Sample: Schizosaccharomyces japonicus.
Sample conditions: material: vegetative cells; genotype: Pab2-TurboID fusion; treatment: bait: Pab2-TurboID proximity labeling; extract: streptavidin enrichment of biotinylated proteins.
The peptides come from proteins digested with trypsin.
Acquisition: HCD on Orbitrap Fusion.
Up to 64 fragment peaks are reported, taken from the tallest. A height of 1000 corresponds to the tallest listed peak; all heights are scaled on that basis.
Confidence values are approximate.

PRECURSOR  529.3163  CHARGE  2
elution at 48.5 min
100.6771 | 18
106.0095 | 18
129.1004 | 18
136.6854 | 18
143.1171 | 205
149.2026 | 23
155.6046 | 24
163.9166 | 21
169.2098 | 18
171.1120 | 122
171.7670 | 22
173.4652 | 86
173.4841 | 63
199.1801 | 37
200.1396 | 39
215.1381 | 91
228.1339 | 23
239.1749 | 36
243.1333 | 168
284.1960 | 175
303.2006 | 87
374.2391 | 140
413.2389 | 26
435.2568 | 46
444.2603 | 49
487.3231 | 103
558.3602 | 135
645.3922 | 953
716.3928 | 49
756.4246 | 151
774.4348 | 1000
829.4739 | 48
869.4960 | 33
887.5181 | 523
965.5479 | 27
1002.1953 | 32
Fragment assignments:
mz,ion
303.2006,y3
374.2391,y4
487.3231,y5
558.3602,y6
645.3922,y7
774.4348,y8
887.5181,y9
444.2603,y9^2+
171.1120,b2
284.1960,b3
413.2389,b4
129.1004,y1-H2O
756.4246,y8-H2O
435.2568,y9-H2O^2+
143.1171,a2
215.1381,int. LE-CO
228.1339,int. AGV
243.1333,int. LE
Proposed peptides: {"GLLESALAGVK": "near certain, 99%"}
Modified residues: none
Calculated monoisotopic mass: 1056.6179 Da
Protein: RNA-binding protein Vip1 (vip1, B6K8E3)
Location: 139-149
Species: Schizosaccharomyces japonicus
Measured neutral mass: 1056.618 Da